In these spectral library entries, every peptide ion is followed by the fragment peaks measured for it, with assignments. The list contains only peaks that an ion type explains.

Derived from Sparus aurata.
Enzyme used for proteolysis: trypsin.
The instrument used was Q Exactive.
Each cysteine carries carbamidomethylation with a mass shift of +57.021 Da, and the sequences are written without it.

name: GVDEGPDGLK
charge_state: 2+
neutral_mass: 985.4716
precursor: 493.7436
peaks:
70.0659   12 immonium P
72.0815   33 immonium V
84.0451   2 immonium E-H2O
84.0815   4 immonium K-NH3
86.0971   4 immonium L/I
88.0399   3 immonium D
102.0555   1 immonium E
129.1024   100 a2
130.0864   3 y1-NH3
147.1128   7 y1
157.0972   24 b2
187.1079   2 int VD-CO
215.1020   1 int VD
217.0819   6 int DE-CO
245.0769   8 int DE
260.1966   2 y2
270.1085   3 int GPD
272.1237   7 b3
302.0983   2 int DEG
317.2180   11 y3
432.2453   1 y4
529.2978   7 y5
586.3192   18 y6
697.3511   2 y7-H2O
715.3605   3 y7
830.3885   7 y8
Estimated confidence: 0.99

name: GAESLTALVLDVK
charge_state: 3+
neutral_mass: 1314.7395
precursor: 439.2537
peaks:
101.0712   39 a2
129.0658   42 b2
147.1122   49 y1
246.1805   100 y2
328.1854   41 int VLD
361.2064   22 y3
474.2910   37 y4
573.3610   59 y5
Estimated confidence: 0.99